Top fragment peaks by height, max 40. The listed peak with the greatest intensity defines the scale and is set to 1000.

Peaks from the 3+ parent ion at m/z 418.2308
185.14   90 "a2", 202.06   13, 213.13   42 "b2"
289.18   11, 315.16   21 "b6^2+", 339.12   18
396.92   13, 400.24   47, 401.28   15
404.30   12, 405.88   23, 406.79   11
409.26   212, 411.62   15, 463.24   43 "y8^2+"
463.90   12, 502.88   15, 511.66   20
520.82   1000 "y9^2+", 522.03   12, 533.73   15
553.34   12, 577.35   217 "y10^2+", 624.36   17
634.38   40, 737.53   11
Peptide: VIDSTLADYKK
Reliability: 99%
Formula: C56H93N13O19; Monoisotopic mass: 1251.6711 Da; Precursor mass error: -0.4 ppm; Explained intensity: 72%; Cleavages seen: 4 of 10; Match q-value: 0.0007; Species: Staphylococcus aureus; Measured neutral mass: 1251.671 Da; Order not shown by the fragments: S4-L6, A7-K11

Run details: Species sampled: Staphylococcus aureus subsp. aureus str. Newman. Recorded for this sample: strain: Newman; material: cells; medium: chemically defined medium without methionine; treatment: methionine addition after methionine deprivation; dose: 10 mM methionine. The peptides result from digestion with trypsin. Fragment tolerance: 0.5 m/z.